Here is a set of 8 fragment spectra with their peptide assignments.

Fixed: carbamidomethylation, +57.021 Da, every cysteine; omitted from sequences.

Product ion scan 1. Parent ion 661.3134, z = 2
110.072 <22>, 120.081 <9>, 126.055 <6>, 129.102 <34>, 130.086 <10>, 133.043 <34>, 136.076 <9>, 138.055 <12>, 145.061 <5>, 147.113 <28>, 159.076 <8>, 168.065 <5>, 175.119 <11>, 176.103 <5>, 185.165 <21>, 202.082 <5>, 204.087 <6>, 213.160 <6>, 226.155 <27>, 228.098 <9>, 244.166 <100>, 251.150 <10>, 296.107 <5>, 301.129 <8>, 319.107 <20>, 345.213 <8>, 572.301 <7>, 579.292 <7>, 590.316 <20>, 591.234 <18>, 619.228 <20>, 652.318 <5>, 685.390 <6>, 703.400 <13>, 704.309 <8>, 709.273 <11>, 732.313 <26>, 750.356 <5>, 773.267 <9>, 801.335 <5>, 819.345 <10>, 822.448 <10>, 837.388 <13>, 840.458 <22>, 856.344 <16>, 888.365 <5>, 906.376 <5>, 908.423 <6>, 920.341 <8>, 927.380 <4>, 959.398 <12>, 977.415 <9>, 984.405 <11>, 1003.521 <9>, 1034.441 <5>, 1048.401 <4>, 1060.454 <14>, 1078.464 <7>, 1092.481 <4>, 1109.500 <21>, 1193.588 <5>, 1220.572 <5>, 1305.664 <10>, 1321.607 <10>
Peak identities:
110.072 immonium H
129.102 y1-H2O
130.086 y1-NH3
133.043 immonium C(cam)
136.076 immonium Y
147.113 y1
159.076 b2
226.155 y2-H2O
244.166 y2
251.150 int HL
301.129 int YH
319.107 b3
345.213 y3
572.301 y6-H2O
590.316 y6
591.234 a5
619.228 b5
685.390 y7-H2O
703.400 y7
732.313 b6
801.335 b7-H2O
819.345 b7
822.448 y8-H2O
840.458 y8
888.365 b8-H2O
906.376 b8
959.398 b9-H2O
977.415 b9
1003.521 y9
1060.454 b10-H2O
1078.464 b10
1220.572 y11
Proposed peptide: TGCYHLSSATPK - 99%

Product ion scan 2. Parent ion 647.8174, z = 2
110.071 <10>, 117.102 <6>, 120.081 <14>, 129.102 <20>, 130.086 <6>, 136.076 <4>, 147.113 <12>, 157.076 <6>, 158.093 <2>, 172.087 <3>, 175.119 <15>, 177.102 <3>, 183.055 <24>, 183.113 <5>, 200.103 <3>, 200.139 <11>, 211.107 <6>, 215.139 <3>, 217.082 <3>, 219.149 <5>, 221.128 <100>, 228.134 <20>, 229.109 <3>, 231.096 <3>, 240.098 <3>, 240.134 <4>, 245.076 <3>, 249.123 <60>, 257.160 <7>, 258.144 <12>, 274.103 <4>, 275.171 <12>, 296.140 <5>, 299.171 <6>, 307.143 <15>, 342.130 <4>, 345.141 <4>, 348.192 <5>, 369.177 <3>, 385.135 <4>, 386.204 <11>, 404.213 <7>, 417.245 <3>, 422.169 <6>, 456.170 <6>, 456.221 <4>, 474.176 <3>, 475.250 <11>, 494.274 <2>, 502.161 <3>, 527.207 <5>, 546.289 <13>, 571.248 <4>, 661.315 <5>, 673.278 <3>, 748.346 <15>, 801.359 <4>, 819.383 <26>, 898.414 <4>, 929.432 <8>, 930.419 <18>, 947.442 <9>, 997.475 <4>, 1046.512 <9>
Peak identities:
120.081 immonium F
129.102 y1-H2O
130.086 y1-NH3
147.113 y1
200.103 int QA
200.139 int VQ-CO
221.128 a2
228.134 int VQ
249.123 b2
257.160 y2-H2O
258.144 y2-NH3
274.103 int ASD
275.171 y2
299.171 int VQA
345.141 int ASDA
348.192 b3
386.204 y3-H2O
404.213 y3
475.250 y4
546.289 y5
661.315 y6
748.346 y7
819.383 y8
929.432 y9-H2O
930.419 y9-NH3
947.442 y9
1046.512 y10
Proposed peptide: TFVQASDAAEQK - 99%

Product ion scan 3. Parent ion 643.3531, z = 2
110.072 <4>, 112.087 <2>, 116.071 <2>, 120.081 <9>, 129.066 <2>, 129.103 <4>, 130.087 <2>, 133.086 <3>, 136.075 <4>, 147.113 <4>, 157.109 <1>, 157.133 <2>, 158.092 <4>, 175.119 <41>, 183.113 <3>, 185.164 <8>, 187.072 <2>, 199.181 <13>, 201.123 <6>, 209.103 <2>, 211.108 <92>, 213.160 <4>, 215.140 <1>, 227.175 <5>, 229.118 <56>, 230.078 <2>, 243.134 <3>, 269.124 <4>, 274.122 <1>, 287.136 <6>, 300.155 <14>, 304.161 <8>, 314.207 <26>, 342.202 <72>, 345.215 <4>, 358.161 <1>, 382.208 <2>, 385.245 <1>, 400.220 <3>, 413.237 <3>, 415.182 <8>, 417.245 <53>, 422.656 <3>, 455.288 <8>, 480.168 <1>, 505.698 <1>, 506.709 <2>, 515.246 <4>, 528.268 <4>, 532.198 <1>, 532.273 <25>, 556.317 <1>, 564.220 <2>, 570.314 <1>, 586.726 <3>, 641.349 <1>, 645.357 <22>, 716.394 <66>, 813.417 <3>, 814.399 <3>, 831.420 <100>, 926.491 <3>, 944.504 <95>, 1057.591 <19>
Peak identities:
112.087 immonium R-NH3
157.109 y1-H2O
158.092 y1-NH3
175.119 y1
185.164 int VI-CO
187.072 int DA
199.181 int IL-CO
201.123 a2
211.108 b2-H2O
213.160 int VI
215.140 int LE-CO
227.175 int IL
229.118 b2
243.134 int LE
287.136 y2-NH3
300.155 int LDA
304.161 y2
314.207 a3
342.202 b3
358.161 int DLE
400.220 y3-NH3
413.237 int ILDA
415.182 int DAID
417.245 y3
455.288 b4
515.246 y4-NH3
532.273 y4
570.314 b5
641.349 b6
645.357 y5
716.394 y6
813.417 y7-H2O
814.399 y7-NH3
831.420 y7
926.491 y8-H2O
944.504 y8
1057.591 y9
Proposed peptide: [Acetyl]-SVILDAIDLER - 99%

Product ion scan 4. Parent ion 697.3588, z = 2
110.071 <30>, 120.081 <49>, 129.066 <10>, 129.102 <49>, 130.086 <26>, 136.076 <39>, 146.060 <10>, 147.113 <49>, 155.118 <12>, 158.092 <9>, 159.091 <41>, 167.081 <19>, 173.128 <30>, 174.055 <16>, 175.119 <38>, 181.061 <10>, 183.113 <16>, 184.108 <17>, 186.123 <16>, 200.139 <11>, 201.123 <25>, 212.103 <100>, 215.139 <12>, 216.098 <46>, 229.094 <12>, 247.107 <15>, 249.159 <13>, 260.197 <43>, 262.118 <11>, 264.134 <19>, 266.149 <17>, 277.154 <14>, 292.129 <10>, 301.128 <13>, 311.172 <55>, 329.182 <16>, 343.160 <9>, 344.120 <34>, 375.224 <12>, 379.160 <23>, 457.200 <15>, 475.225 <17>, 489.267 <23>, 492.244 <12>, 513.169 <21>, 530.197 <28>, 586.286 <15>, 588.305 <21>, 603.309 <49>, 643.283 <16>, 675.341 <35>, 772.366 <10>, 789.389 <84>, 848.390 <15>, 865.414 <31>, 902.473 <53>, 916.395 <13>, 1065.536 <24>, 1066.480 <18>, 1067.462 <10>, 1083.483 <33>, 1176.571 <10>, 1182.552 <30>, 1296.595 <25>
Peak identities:
129.102 y1-H2O
130.086 y1-NH3
136.076 immonium Y
147.113 y1
159.091 immonium W
173.128 a2
183.113 b2-H2O
201.123 b2
216.098 int SQ
229.094 int NN
249.159 int YL-CO
260.197 y2
264.134 int QY-CO
277.154 int YL
292.129 int QY
301.128 int WN
311.172 b3-H2O
329.182 b3
343.160 int NDI
344.120 int NND
375.224 y3
379.160 int SQY
457.200 int NNDI
489.267 y4
492.244 b4
530.197 int WNND
586.286 y5-NH3
588.305 b5-NH3
603.309 y5
772.366 y6-NH3
789.389 y6
902.473 y7
1065.536 y8
1176.571 y9-NH3
Proposed peptide: LSQYLWNNDIK - 99%

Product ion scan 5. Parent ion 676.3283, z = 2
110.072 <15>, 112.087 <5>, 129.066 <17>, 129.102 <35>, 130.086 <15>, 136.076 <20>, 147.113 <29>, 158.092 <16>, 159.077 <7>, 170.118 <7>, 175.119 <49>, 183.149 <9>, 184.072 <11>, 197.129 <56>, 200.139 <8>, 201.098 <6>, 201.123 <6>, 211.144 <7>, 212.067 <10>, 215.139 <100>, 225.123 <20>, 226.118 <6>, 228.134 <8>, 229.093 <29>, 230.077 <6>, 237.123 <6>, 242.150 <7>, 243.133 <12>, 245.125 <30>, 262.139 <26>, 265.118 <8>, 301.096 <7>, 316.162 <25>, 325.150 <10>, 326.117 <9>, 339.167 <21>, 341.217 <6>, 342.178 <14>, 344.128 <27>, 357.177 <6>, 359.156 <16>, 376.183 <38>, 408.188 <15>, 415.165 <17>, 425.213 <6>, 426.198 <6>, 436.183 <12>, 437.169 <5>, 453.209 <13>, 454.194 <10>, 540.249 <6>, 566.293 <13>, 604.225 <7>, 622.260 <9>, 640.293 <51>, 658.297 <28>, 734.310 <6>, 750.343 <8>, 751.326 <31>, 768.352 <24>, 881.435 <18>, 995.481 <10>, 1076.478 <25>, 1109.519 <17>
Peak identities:
129.102 y1-H2O
130.086 y1-NH3
136.076 immonium Y
147.113 y1
200.139 int IN-CO
201.098 int NN-CO
215.139 a2
225.123 b2-H2O
228.134 int IN
229.093 int NN
230.077 int ND
237.123 int TY-CO
242.150 int LQ
243.133 b2
262.139 y2
265.118 int TY
339.167 b3-H2O
342.178 int INN
357.177 b3
359.156 y3-NH3
376.183 y3
453.209 b4-H2O
454.194 b4-NH3
566.293 b5-H2O
640.293 y5
750.343 y6-H2O
751.326 y6-NH3
768.352 y6
881.435 y7
995.481 y8
1109.519 y9
Proposed peptide: EINNLQTYNDK - 99%

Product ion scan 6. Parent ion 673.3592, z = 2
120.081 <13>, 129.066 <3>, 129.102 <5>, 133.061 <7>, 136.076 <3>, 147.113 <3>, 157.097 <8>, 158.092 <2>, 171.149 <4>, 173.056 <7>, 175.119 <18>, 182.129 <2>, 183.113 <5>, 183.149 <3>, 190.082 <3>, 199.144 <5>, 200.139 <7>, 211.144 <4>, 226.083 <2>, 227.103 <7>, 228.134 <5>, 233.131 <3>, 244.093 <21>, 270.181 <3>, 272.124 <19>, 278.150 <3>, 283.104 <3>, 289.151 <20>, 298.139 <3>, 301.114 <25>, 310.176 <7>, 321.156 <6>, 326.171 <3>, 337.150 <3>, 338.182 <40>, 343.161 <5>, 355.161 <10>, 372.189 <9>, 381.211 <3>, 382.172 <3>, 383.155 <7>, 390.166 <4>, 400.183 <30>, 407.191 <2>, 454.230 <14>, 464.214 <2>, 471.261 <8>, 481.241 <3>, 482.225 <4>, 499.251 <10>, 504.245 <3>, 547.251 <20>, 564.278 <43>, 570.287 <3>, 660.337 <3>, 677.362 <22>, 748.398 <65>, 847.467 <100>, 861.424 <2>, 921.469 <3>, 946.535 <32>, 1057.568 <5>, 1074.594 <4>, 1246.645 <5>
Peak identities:
129.102 a2
136.076 immonium Y
157.097 b2
158.092 y1-NH3
171.149 int VV-CO
173.056 int GD
175.119 y1
183.149 int LP-CO
199.144 int VV
200.139 int QV-CO
211.144 int LP
227.103 int PE
228.134 int QV
244.093 int DQ
270.181 int VVA
272.124 b3
301.114 int GDQ
321.156 y2-NH3
338.182 y2
343.161 int DQV
372.189 a4
382.172 b4-H2O
383.155 b4-NH3
390.166 int PEY
400.183 b4
481.241 b5-H2O
482.225 b5-NH3
499.251 b5
547.251 y4-NH3
564.278 y4
660.337 y5-NH3
677.362 y5
748.398 y6
847.467 y7
946.535 y8
1057.568 y9-NH3
1074.594 y9
1246.645 y11
Proposed peptide: VGDQVVALPEYR - 99%

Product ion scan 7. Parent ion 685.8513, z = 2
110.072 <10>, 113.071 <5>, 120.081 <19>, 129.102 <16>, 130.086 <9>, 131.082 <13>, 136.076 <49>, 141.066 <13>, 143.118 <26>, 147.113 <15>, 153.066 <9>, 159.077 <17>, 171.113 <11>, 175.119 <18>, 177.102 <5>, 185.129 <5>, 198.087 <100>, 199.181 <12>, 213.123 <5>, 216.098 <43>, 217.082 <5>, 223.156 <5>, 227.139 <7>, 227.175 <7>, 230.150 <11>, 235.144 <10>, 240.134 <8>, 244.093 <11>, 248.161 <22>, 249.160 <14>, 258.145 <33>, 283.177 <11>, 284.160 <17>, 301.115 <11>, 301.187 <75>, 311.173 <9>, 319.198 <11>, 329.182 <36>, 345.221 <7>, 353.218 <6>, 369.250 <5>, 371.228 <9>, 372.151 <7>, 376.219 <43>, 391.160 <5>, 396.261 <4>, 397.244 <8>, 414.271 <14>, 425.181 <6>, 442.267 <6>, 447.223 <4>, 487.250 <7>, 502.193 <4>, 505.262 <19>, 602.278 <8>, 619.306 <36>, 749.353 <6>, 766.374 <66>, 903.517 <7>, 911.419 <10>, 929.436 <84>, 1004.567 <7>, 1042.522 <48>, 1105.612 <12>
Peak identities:
120.081 immonium F
129.102 y1-H2O
130.086 y1-NH3
131.082 a2
136.076 immonium Y
141.066 b2-H2O
143.118 int GL-CO
147.113 y1
159.077 b2
171.113 int GL
198.087 b3-H2O
199.181 int LL-CO
216.098 b3
227.175 int LL
230.150 y2-H2O
240.134 int SGL-H2O
244.093 int NE
248.161 y2
258.145 int SGL
301.115 int NEG
301.187 y3-H2O
311.173 b4-H2O
319.198 y3
329.182 b4
371.228 int SGLL
372.151 int NEGA
376.219 y4
391.160 int FNE
414.271 a5
425.181 int YFN
442.267 b5
487.250 y5-H2O
505.262 y5
602.278 y6-NH3
619.306 y6
749.353 y7-NH3
766.374 y7
911.419 y8-H2O
929.436 y8
1042.522 y9
Proposed peptide: ASGLLYFNEGATK - 99%

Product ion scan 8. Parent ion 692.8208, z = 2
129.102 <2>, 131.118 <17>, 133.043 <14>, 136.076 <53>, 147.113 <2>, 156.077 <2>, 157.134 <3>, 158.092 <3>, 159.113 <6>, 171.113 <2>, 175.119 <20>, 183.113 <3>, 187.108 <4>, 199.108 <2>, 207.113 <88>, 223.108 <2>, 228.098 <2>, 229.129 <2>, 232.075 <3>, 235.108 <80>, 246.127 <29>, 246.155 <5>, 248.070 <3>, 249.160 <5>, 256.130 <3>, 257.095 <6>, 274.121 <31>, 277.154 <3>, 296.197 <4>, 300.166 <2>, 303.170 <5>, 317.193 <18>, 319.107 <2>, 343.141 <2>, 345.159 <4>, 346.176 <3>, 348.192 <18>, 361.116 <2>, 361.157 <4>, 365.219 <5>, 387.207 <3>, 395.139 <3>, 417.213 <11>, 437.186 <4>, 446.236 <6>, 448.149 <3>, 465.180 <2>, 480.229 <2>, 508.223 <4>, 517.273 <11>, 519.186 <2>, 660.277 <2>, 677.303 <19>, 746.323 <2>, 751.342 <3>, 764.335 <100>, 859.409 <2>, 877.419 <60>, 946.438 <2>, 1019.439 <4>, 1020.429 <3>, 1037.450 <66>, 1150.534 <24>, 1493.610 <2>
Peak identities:
133.043 immonium C(cam)
136.076 immonium Y
158.092 y1-NH3
175.119 y1
207.113 a2
229.129 y2-NH3
232.075 int CA
235.108 b2
246.127 int LC-CO
246.155 y2
248.070 int SC
249.160 int YL-CO
274.121 int LC
277.154 int YL
300.166 y3-NH3
317.193 y3
319.107 int SCA
343.141 int CIS-H2O
348.192 b3
361.116 int CAE
361.157 int CIS
387.207 int LCI
437.186 int YLC
446.236 y4
448.149 int SCAE
480.229 a4
508.223 b4
517.273 y5
660.277 y6-NH3
677.303 y6
746.323 y7-H2O
764.335 y7
859.409 y8-H2O
877.419 y8
1019.439 y9-H2O
1020.429 y9-NH3
1037.450 y9
1150.534 y10
Proposed peptide: AYLCISCAEAAR - 99%

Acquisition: The study's record names Spodoptera frugiperda and Trichoplusia ni. The enzyme used for digestion was trypsin. Charge deconvolution was applied to those fragments whose charge was readable.